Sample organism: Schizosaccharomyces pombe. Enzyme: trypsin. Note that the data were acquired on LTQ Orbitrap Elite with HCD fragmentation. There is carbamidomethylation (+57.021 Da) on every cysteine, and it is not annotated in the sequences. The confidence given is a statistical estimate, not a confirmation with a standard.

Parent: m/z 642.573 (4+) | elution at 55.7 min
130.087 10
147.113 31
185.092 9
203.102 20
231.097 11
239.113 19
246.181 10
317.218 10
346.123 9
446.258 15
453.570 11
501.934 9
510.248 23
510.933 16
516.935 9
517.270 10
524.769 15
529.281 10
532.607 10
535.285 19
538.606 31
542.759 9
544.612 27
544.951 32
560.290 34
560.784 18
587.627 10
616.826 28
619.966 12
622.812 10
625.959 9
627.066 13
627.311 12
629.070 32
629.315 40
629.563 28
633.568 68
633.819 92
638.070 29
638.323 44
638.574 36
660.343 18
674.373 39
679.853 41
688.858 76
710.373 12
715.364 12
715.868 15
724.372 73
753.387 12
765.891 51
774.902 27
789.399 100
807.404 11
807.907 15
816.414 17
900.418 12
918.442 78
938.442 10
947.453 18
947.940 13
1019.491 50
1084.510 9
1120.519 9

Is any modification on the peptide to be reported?
The answer is no.

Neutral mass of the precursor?
Take the m/z, subtract 1.00728, multiply what remains by 4, and you get 2566.263 Da.

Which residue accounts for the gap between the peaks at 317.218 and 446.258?
For a gap of 129.040, the match is glutamate (E), with residue mass 129.043.

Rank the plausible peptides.
HTFIANLHNALSGATTEDLDEAVK
Estimated confidence: 99%

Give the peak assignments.
789.40  y7
918.44  y8
688.86  b13 2+
724.37  b14 2+
765.89  b15-H2O 2+
1019.49  y9
638.32  precursor-NH3 4+
679.85  b13-H2O 2+
674.37  y6
638.57  precursor-NH3 4+ iso1
560.29  b10 2+
147.11  y1
638.07  precursor-H2O 4+
616.83  b11 2+
774.90  b15 2+
510.25  y9 2+
203.10  internal TT
239.11  b2
947.45  b18 2+
660.34  b12 2+
816.41  b16-H2O 2+
524.77  b9 2+
446.26  y4
715.87  b14-NH3 2+
900.42  y8-H2O
715.36  b14-H2O 2+
231.10  internal TE
317.22  y3
938.44  b18-H2O 2+
517.27  b15 3+ iso1
130.09  y1-NH3
246.18  y2
1120.52  y10
185.09  internal TT-H2O
516.94  b15 3+
346.12  internal TED

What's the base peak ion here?
Identity of m/z 789.399: y7 - the last 7 residues (DLDEAVK), charge 1+.